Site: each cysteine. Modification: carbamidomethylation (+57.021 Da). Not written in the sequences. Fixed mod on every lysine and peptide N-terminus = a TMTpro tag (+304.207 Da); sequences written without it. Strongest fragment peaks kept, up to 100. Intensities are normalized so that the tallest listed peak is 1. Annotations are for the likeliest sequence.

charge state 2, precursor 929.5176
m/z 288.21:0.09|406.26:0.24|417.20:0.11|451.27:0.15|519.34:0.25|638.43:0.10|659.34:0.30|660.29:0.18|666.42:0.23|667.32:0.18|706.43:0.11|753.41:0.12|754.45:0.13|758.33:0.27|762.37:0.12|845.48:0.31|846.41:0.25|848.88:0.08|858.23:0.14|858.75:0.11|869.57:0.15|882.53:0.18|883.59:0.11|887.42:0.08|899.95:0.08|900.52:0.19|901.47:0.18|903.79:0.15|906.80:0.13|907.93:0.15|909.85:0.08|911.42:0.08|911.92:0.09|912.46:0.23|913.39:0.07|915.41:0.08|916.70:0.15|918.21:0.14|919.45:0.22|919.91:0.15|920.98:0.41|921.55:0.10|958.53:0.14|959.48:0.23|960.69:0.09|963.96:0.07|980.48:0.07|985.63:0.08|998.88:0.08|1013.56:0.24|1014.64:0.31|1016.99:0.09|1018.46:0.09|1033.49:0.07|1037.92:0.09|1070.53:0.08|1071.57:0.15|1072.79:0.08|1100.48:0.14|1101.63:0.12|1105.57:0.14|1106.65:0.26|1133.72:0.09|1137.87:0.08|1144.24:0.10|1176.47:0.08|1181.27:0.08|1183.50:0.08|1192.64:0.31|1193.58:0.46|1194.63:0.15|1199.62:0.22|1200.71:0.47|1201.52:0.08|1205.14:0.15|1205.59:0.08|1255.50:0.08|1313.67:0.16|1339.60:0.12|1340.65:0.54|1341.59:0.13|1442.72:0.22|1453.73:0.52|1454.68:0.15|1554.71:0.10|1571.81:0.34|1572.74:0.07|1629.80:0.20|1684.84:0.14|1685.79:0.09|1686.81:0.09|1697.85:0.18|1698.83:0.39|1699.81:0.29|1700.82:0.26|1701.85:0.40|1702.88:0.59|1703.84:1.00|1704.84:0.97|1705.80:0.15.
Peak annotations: 288.21: y(2) | 417.20: y(3) | 659.34: y(5) | 845.48: y(7) | 958.53: y(8) | 1105.57: y(9) | 1192.64: y(10) | 1339.60: y(11) | 406.26: b(1) | 519.34: b(2) | 666.42: b(3) | 753.41: b(4) | 900.52: b(5) | 1013.56: b(6) | 1070.53: b(7) | 1199.62: b(8) | 882.53: b(5)-H2O | 638.43: a(3) | 985.63: a(6) | 920.98: precursor-H2O 2+ | 883.59: b(5)-H2O isotope
Best candidate: TLFSFLGEIEELR, probability 99%
Mods: only the fixed ones
Elemental formula: C80[13C]7H137N17[15N]2O25
Bond coverage: 10 of 12

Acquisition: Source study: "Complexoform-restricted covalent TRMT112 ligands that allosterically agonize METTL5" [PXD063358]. The sample comes from Homo sapiens. Experimental condition: strain: Ramos; material: cells; extract: streptavidin enrichment of probe-labelled proteins (protein-directed ABPP); method: TMT multiplex, MS3, Orbitrap; multiplexed conditions: DMSO or competitors FWG-1A, FWG-1B, FWG-2A, FWG-2B (50 µM, 3 h) followed by alkyne probes FWG-3A, FWG-3B, FWG-4A, FWG-4B (10 µM, 1 h); fraction: 09. The protease used was trypsin. Fragmentation used: CID. The fragment scans are low resolution (about ±0.5 m/z).